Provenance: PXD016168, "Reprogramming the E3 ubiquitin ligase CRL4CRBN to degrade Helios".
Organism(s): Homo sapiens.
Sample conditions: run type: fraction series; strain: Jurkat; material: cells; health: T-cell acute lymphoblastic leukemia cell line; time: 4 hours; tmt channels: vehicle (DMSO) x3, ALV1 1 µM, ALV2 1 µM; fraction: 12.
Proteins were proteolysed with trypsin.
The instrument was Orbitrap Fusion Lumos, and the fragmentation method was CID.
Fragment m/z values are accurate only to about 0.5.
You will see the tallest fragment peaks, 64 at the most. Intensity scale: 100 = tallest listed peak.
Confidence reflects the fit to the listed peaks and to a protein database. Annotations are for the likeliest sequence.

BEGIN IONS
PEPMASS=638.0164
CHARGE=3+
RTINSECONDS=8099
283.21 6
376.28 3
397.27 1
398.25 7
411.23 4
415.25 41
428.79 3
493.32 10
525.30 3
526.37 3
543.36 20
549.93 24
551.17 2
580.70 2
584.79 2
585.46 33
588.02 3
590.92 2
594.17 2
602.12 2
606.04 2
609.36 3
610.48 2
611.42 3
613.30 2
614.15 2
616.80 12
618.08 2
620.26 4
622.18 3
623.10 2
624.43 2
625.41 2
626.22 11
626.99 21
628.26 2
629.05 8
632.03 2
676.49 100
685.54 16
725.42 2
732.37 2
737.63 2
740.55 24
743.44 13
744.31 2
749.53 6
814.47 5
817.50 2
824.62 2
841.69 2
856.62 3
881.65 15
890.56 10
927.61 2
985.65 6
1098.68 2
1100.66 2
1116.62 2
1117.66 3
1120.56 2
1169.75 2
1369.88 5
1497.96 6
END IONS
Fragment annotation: y4-NH3 (398.25), y4 (415.25), b7++ (493.32), y5-H2O (525.30), y5 (543.36), b8++ (549.93), b9++ (585.46), b4-H2O (611.42), b10-H2O++ (626.99), b11-H2O++ (676.49), b11++ (685.54), b12-H2O++ (740.55), y7 or b5 (743.44), b12++ (749.53), y8 (814.47), b6 (856.62), b15-H2O++ (881.65), b15++ (890.56), y9 (927.61), b7 (985.65), b8 (1098.68), b11 (1369.88), b12 (1497.96)
Candidate: [+229.1629]-LNATNIELATVQPGQN (high)
Elemental formula: C79[13C]4H139N22[15N]O28 | Calculated mass: 1911.0264 Da | Share of listed intensity explained: 77% | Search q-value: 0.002 | Taxon: Homo sapiens | Precursor neutral mass: 1911.027 Da | Order not fixed by the main ion series: L1-I6, T10-V11, P13-Q15